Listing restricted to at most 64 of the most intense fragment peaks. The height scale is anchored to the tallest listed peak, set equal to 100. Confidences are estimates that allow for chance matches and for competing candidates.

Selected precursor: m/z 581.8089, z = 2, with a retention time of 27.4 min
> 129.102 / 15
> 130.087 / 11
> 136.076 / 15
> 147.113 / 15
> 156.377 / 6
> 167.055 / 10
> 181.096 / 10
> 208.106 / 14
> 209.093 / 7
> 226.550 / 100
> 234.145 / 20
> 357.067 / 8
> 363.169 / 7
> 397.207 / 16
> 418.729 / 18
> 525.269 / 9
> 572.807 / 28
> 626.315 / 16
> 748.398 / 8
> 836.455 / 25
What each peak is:
- y1 +K, 147.113
- y2 +S, 234.145
- y3 +Y, 397.207
- y4 +Q, 525.269
- y5 +T, 626.315
- y7 +PL, 836.455
- y7^2, 418.729
- y1-H2O, 129.102
- y1-NH3, 130.087
- b2-H2O, 208.106
- b2-NH3, 209.093
- b7-H2O, 748.398
- p-H2O^2, 572.807
- Y immonium, 136.076
Best candidate: QPTPLTQYSK [firm, 99%]
Modified residues: none; Formula: C52H83N13O17; Theoretical neutral mass: 1161.6030 Da; Error: +0.2 ppm; Intensity explained: 60%; Cleavages seen: 6 of 9; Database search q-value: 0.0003

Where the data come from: Species: Fomitopsis pinicola. Protease for the digest: trypsin. What were the spectra measured on? Orbitrap Exploris 480.